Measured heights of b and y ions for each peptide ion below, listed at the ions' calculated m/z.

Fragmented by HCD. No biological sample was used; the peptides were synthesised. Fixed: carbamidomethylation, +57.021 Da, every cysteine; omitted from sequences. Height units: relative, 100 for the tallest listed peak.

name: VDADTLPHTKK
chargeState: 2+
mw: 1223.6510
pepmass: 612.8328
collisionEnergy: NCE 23
Mz: [147.113, 215.103, 275.208, 286.140, 376.255, 401.167, 412.753, 470.267, 502.214, 505.785, 513.314, 539.780, 563.299, 610.367, 615.298, 723.451, 824.499, 849.410, 939.526, 950.458, 1010.563, 1078.553, 1125.590]
RelativeIntensity: [9.8, 18.6, 4.8, 5.8, 7.4, 13.1, 2.1, 5.2, 6.9, 100.0, 1.7, 1.8, 31.4, 61.7, 16.0, 9.9, 19.6, 2.3, 12.7, 5.6, 17.6, 8.9, 6.3]
ion: ["y(1)", "b(2)", "y(2)", "b(3)", "y(3)", "b(4)", "y(7)^2", "y(8)^2", "b(5)", "y(9)^2", "y(4)", "b(10)^2", "y(10)^2", "y(5)", "b(6)", "y(6)", "y(7)", "b(8)", "y(8)", "b(9)", "y(9)", "b(10)", "y(10)"]

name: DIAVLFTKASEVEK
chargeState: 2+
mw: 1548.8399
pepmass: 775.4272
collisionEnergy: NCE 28
Mz: [147.113, 229.118, 276.155, 300.155, 375.224, 399.224, 446.243, 480.282, 504.266, 512.308, 519.777, 576.319, 588.319, 591.298, 625.853, 637.853, 659.376, 661.372, 662.336, 717.914, 760.424, 790.430, 888.519, 891.478, 959.556, 1038.547, 1046.588, 1151.631, 1175.631, 1250.699, 1274.699, 1321.736, 1403.742]
RelativeIntensity: [15.2, 30.7, 15.1, 100.0, 10.1, 67.6, 0.8, 0.3, 3.7, 22.2, 7.0, 25.2, 0.9, 9.5, 26.7, 0.3, 7.2, 47.3, 20.1, 10.4, 6.4, 16.7, 0.9, 35.9, 3.6, 57.3, 2.9, 49.2, 5.7, 8.7, 3.5, 7.2, 3.3]
ion: ["y(1)", "b(2)", "y(2)", "b(3)", "y(3)", "b(4)", "y(8)^2", "b(9)^2", "y(4)", "b(5)", "y(9)^2", "y(10)^2", "b(11)^2", "y(5)", "y(11)^2", "b(12)^2", "b(6)", "y(12)^2", "y(6)", "y(13)^2", "b(7)", "y(7)", "b(8)", "y(8)", "b(9)", "y(9)", "b(10)", "y(10)", "b(11)", "y(11)", "b(12)", "y(12)", "b(13)"]

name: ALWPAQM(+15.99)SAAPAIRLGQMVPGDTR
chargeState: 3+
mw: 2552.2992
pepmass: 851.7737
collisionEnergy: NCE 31
Mz: [175.119, 185.128, 276.167, 371.208, 468.261, 545.268, 707.385, 755.912, 791.430, 814.392, 826.949, 870.465, 943.982, 1008.012, 1043.530, 1092.057, 1185.096]
RelativeIntensity: [9.5, 8.1, 100.0, 7.0, 3.5, 7.9, 15.1, 36.0, 27.9, 3.8, 23.8, 32.3, 26.0, 16.0, 14.3, 58.7, 5.2]
ion: ["y(1)", "b(2)", "y(2)", "b(3)", "b(4)", "y(5)", "y(13)^2", "y(14)^2", "y(15)^2", "b(7)", "y(16)^2", "y(17)^2", "y(18)^2", "y(19)^2", "y(20)^2", "y(21)^2", "y(22)^2"]

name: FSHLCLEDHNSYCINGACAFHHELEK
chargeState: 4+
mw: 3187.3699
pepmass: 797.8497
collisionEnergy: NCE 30
Mz: [147.113, 372.167, 485.251, 570.251, 585.772, 627.272, 649.801, 655.341, 792.400, 843.380, 939.468, 968.427, 1002.435, 1010.505, 1025.449, 1170.536]
RelativeIntensity: [78.0, 89.2, 24.0, 30.4, 32.2, 36.5, 33.4, 35.8, 100.0, 80.3, 34.3, 33.8, 28.0, 22.9, 60.9, 27.7]
ion: ["y(1)", "b(3)", "b(4)", "b(9)^2", "y(9)^2", "b(10)^2", "y(11)^2", "y(5)", "y(6)", "y(14)^2", "y(7)", "y(16)^2", "b(8)", "y(8)", "y(17)^2", "y(9)"]